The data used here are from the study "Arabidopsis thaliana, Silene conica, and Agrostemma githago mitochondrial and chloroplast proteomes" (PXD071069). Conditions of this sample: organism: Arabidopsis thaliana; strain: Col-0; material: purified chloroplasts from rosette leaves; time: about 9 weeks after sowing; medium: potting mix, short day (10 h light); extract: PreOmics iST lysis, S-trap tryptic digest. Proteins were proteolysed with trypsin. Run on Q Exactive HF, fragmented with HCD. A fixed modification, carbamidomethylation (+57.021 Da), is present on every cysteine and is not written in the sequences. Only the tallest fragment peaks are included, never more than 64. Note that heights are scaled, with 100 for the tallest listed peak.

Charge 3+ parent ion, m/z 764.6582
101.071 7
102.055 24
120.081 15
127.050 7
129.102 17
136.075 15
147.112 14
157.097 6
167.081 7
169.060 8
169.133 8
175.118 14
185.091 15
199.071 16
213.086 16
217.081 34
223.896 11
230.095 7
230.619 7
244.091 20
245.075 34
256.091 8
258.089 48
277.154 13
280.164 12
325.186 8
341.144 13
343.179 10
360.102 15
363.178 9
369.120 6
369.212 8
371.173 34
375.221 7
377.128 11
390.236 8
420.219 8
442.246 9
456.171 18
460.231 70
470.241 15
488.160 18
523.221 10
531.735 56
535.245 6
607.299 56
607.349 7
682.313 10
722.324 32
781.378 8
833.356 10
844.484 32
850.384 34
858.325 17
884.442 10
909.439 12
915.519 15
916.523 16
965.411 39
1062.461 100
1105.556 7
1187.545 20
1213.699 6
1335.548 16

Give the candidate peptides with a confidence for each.
* DEDQPCIVGSEPDQDFPGMR (prob. 0.99)

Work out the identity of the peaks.
175.118 [y1 +R], 363.178 [y3 +GM], 460.231 [y4 +P], 230.619 [y4²⁺], 607.299 [y5 +F], 722.324 [y6 +D], 850.384 [y7 +Q], 965.411 [y8 +D], 1062.461 [y9 +P], 531.735 [y9²⁺], 1335.548 [y12 +GSE], 245.075 [b2 +DE], 360.102 [b3 +D], 488.160 [b4 +Q], 858.325 [b7 +PCI], 833.356 [y7-NH3], 523.221 [y9-NH3²⁺], 217.081 [a2], 129.102 [int(VG-CO)], 157.097 [int(VG)], 185.091 [int(PD-CO)], 213.086 [int(PD)], 230.095 [int(PC-CO)], 244.091 [int(DQ)], 258.089 [int(PC)], 341.144 [int(DQP)], 371.173 [int(PCI)], 456.171 [int(PDQD)], 470.241 [int(PCIV)], 101.071 [Q immonium], 102.055 [E immonium], 120.081 [F immonium]

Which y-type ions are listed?
y1, y3, y4, y5, y6, y7, y8, y9 and y12.

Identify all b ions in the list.
b2, b3, b4 and b7.

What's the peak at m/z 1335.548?
The ion y12 gives the peak at m/z 1335.548; it corresponds to the last 12 residues (GSEPDQDFPGMR), charge 1+.

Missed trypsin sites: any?
It has none.